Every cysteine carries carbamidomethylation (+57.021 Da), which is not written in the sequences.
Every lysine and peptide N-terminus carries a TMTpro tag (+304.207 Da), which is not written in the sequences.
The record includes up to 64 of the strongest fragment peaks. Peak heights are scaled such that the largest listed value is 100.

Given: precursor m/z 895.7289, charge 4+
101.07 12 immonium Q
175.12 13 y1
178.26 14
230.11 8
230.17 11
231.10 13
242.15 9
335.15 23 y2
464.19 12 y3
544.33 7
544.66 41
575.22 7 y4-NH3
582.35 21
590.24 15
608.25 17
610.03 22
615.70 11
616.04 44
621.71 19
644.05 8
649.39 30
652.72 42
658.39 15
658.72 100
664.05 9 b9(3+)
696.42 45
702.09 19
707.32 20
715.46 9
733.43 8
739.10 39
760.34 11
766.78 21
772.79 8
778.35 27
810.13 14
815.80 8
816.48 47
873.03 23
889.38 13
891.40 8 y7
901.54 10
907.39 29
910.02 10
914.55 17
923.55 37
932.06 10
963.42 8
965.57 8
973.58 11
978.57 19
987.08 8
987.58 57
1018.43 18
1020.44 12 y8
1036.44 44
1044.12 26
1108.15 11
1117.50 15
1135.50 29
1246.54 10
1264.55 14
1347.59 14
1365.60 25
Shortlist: {"KKM(+15.99)ESDLTQLQTEVEEAVQECR": 0.90}
Elemental formula: C132[13C]21H258N34[15N]6O52S2; Mass error: +3.4 ppm; Intensity explained: 7%; Backbone bonds with an ion: 6 of 21; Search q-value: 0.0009

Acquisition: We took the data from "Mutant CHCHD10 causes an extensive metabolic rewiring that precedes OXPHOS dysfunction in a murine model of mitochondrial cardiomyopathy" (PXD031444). The sample is from Mus musculus. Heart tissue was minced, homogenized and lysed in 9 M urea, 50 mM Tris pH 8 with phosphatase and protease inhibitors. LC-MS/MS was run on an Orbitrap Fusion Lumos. Proteins were proteolysed with trypsin. How were the spectra acquired? On Orbitrap Fusion Lumos, using HCD.